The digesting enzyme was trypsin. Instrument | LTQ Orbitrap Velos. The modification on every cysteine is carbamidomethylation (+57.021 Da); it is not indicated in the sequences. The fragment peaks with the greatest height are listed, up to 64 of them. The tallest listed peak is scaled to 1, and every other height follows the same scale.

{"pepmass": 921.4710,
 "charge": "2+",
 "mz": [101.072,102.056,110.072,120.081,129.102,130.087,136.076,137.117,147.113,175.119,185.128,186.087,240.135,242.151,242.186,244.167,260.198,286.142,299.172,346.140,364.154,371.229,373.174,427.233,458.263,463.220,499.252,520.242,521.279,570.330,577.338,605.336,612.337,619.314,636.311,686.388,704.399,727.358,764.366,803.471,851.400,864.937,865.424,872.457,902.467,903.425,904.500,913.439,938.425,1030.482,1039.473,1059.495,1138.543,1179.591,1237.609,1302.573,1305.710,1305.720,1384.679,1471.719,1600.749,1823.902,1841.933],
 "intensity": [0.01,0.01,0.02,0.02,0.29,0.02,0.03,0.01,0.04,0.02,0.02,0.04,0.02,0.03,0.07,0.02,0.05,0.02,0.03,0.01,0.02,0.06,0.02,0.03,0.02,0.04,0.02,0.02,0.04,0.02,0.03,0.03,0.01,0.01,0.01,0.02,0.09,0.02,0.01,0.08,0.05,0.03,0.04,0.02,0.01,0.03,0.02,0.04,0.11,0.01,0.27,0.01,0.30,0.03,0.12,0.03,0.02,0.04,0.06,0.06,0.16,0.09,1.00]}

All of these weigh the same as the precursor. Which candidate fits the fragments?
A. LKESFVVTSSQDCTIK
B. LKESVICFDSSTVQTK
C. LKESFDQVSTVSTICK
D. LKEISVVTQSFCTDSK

A
Match counts for b and y ions: 23 for A, 10 for B, 12 for C and 7 for D.

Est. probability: 0.99
Explained peaks: 1841.933 is parent; 1138.543 is y10; 129.102 is y1-18; 1039.473 is y9; 1600.749 is y14; 1237.609 is y11; 938.425 is y8; 704.399 is b6; 803.471 is b7; 242.186 is b2; 371.229 is b3; 1384.679 is y12; 1471.719 is y13; 851.400 is y7; 260.198 is y2; 521.279 is y4; 147.113 is y1; 463.220 is internal ESFV; 577.338 is a5; 605.336 is b5; 864.937 is y15^2+; 364.154 is internal ESF; 904.500 is b8; 520.242 is y9^2+; 458.263 is b4; 120.081 is imm. F; 686.388 is b6-18; 130.087 is y1-17; 727.358 is y13-18^2+; 101.072 is imm. Q; 636.311 is y5; 346.140 is internal ESF-18; 102.056 is imm. E; 764.366 is y6; 619.314 is y11^2+